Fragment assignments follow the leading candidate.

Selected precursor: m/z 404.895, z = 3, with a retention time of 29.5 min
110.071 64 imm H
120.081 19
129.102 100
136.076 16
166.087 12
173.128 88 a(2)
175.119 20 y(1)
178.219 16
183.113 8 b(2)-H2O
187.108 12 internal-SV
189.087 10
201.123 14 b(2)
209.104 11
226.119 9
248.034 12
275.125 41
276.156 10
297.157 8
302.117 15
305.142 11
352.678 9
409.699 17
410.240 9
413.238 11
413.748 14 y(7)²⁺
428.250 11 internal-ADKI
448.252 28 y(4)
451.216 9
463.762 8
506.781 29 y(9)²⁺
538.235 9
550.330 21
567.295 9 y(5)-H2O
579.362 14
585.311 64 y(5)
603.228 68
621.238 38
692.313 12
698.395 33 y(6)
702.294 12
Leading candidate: TVADKIHSVSR
Estimated probability: 0.99
Calculated monoisotopic mass: 1211.6622 Da | Share of listed intensity explained: 43% | Source protein: Dual specificity protein phosphatase 14 (DUSP14, O95147) | Order not shown by the fragments: T1-V2, A3-D4, S8-S10

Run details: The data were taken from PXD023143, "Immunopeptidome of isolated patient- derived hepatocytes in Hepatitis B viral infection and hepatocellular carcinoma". The origin of the sample is Homo sapiens. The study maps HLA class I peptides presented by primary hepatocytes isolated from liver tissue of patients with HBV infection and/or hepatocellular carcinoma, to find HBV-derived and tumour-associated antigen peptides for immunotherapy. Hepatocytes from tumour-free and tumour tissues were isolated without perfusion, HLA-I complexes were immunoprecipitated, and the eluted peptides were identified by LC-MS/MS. Sample details: extract: HLA-I bound peptides (immunoprecipitation). These peptides were analyzed without prior protease digestion. Fragmentation by HCD; spectra measured on Orbitrap Fusion Lumos.